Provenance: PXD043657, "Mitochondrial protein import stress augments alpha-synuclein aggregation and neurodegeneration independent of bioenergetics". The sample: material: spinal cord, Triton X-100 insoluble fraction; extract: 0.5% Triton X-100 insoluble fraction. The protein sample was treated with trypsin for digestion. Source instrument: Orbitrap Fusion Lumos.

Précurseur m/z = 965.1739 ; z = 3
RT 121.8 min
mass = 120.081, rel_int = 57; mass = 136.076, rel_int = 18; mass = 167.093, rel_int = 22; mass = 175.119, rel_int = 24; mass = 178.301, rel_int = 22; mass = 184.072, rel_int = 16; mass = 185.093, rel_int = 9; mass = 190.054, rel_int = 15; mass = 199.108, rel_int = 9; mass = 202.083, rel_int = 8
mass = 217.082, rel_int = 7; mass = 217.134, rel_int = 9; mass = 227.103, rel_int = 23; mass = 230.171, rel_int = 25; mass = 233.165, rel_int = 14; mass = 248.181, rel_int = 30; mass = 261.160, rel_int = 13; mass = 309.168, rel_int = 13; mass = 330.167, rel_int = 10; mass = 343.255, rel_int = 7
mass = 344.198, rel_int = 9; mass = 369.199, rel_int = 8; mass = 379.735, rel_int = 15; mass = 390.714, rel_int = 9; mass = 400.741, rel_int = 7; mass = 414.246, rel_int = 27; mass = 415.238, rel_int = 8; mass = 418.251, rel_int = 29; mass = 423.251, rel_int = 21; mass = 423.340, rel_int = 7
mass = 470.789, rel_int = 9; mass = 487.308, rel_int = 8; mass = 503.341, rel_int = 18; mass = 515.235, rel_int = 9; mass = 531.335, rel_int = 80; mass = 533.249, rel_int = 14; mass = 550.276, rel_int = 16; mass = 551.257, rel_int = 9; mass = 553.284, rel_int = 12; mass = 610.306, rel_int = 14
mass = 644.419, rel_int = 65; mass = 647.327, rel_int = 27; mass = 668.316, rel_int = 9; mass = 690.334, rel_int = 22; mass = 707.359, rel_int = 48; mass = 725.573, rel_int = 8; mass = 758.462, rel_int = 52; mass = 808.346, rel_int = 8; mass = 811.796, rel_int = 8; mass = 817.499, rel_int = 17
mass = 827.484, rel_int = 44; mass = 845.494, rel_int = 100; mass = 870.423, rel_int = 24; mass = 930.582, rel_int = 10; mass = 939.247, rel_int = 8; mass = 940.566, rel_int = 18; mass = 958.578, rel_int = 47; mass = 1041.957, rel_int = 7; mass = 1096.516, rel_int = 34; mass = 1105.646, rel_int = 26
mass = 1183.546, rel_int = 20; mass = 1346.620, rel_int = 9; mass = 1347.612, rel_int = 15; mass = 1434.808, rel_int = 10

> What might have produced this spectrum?
(tmt)-STLINSLFLTDLYSPEYPGPSH(cam)R
Certainty: 0.90
Next best: nothing close

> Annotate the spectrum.
845.494 -> b6, 531.335 -> b3, 644.419 -> b4, 120.081 -> Imm-F, 758.462 -> b5, 707.359 -> y6, 958.578 -> b7, 827.484 -> b6-H2O, 1096.516 -> y9, 418.251 -> b2, 1105.646 -> b8, 230.171 -> tag ion, 175.119 -> y1, 870.423 -> y7, 227.103 -> internal PE, 690.334 -> y6-NH3, 1183.546 -> y10, 136.076 -> Imm-Y, 940.566 -> b7-H2O, 503.341 -> a3, 817.499 -> a6, 184.072 -> internal NS-H2O, 1347.612 -> y11 13C, 533.249 -> internal PGPSH(cam), 233.165 -> internal LF-CO, 610.306 -> y5, 261.160 -> internal LF, 553.284 -> y4, 1434.808 -> b11, 930.582 -> a7, 330.167 -> internal LTD, 185.093 -> internal SP, 199.108 -> internal PE-CO, 1346.620 -> y11, 202.083 -> internal NS, 369.199 -> y2, 217.082 -> internal TD

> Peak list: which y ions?
y1, y2, y4, y5, y6, y7, y9, y10 and y11.

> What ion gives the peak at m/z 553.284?
That's y4 at m/z 553.284, in other words the last 4 residues (PSHR), charge 1+.

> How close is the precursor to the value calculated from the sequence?
Calculated m/z 965.1693 implies an error of +4.8 ppm.